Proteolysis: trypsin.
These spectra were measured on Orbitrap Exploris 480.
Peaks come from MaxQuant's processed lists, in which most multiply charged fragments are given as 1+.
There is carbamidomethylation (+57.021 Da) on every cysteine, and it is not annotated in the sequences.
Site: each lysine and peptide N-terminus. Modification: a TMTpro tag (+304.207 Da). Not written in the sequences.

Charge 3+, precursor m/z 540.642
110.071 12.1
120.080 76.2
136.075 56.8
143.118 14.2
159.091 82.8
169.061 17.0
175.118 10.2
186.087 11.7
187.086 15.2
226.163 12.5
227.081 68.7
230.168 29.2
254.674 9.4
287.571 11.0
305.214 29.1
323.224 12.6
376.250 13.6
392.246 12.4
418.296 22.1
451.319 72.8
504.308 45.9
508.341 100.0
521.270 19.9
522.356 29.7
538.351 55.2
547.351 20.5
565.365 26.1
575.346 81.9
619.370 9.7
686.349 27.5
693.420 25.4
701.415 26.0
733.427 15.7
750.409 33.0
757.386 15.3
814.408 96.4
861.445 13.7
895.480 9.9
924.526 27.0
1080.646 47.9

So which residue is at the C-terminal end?
Lysine, symbol K.

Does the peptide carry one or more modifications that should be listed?
Yes, record oxidation on M2.

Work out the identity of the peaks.
y1+ 451.319; y1++ 226.163; y2+ 508.341; y2++ 254.674; y4+ 693.420; b1+ 392.246; b3+ 686.349; b4+ 757.386; b5+ 814.408; y3-NH3+ 619.370; b2-H2O+ 521.270; b5-CH4SO+ 750.409; imm. F 120.080; cleaved tag 305.214

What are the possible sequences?
SM[+15.9949]FAGLGQGK [0.99]

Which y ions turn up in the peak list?
y1, y2 and y4.

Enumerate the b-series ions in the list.
b1, b3, b4 and b5.